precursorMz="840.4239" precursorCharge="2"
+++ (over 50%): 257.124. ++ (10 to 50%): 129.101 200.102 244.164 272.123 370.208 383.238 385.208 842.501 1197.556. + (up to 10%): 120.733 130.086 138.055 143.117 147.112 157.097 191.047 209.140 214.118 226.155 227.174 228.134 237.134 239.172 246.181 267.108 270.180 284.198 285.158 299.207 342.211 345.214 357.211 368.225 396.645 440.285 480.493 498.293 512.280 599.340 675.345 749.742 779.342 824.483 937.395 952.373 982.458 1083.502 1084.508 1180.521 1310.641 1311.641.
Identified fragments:
  147.11 y1 +K
  246.18 y2 +V
  383.24 y3 +H
  512.28 y4 +E
  675.35 y5 +Y
  982.46 y8 +GSY
  1083.50 y9 +T
  1197.56 y10 +N
  1310.64 y11 +L
  200.10 b2 +(+43.01)-GV
  257.12 b3 +G
  370.21 b4 +L
  129.10 y1-H2O
  130.09 y1-NH3
  1180.52 y10-NH3
  342.21 a4
  157.10 internal VG
  209.14 internal HV-CO
  227.17 internal LL
  228.13 internal LN
  237.13 internal HV
  267.11 internal EH
  270.18 internal VGL
  284.20 internal GLL
  1084.51 y9 isotope
  1311.64 y11 isotope
Leading candidate: (+43.01)-GVGLLNTGSYYEHVK - confident
PTMs: carbamylation on the N-terminus; Elemental formula: C75H114N20O24; Bonds covered: 11 of 14; Protein: Cyclic GMP-AMP synthase (CGAS, Q8N884); Protein's organism: Homo sapiens; Measured neutral mass: 1678.833 Da; Stretches of unproven order: G1-V2, G8-Y10

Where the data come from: organism=Homo sapiens. Conditions of this sample: material: lung tissue; clinical group: lung squamous cell carcinoma tumor; method: label-free LC-MS/MS, Q Exactive, basic reversed-phase fractionation; fraction: bRPLC fraction 09. Proteins were cut into peptides with trypsin. Peptides were fragmented with HCD.